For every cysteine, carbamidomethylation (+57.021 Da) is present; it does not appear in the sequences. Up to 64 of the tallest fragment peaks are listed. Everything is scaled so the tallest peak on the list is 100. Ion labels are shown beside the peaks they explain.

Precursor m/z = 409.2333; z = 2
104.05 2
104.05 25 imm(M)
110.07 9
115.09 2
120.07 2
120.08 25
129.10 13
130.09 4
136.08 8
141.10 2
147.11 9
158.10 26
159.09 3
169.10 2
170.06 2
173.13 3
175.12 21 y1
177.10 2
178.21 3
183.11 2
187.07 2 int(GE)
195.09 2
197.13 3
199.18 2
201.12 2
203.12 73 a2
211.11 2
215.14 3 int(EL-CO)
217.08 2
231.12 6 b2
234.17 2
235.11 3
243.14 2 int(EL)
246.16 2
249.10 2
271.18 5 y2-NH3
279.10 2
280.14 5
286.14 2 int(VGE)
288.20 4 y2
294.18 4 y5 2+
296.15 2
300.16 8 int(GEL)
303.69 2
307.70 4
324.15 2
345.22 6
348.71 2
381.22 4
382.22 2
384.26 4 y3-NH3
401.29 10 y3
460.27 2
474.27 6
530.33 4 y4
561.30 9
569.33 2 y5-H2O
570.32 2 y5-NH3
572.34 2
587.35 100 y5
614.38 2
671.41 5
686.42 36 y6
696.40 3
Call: MVGELLR, probability 99%
Elemental formula: C35H64N10O10S; Error: -0.9 ppm; Backbone bonds with an ion: 6 of 6; Precursor neutral mass: 816.452 Da; Order not shown by the fragments: none

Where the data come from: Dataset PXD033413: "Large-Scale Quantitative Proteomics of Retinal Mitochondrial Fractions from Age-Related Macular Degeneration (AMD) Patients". This one is from Homo sapiens. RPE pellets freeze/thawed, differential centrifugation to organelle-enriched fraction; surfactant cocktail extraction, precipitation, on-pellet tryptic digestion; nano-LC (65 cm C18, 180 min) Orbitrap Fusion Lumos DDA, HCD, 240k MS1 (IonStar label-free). Digestion was done with trypsin. The instrument was Orbitrap Fusion Lumos.